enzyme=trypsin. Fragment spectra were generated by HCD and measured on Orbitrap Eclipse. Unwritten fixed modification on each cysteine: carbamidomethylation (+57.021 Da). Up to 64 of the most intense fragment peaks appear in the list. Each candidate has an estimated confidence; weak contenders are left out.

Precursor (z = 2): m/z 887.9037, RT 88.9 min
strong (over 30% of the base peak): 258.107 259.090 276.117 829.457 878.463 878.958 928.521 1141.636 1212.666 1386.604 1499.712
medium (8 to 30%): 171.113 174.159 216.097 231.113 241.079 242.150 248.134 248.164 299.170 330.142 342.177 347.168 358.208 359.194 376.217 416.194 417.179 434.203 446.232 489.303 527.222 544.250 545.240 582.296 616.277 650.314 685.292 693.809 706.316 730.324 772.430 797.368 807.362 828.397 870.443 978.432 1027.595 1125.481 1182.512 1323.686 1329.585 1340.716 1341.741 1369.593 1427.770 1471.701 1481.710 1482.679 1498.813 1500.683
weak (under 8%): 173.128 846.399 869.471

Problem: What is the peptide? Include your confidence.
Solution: KNNFSDTGNFGFGIQE
Estimated confidence: 0.99

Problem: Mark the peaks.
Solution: 258.11 is y2-H2O | 259.09 is y2-NH3 | 276.12 is y2 | 299.17 is int(GIQ) | 446.23 is y4 | 650.31 is y6 | 685.29 is b13-NH3^2+ | 693.81 is b13^2+ | 706.32 is b6 | 797.37 is y7 | 807.36 is b7 | 978.43 is b9 | 1125.48 is b10 | 1182.51 is b11 | 1329.59 is b12 | 1369.59 is b13-NH3 | 1386.60 is b13 | 1471.70 is a14 | 1481.71 is b14-H2O | 1482.68 is b14-NH3 | 1499.71 is b14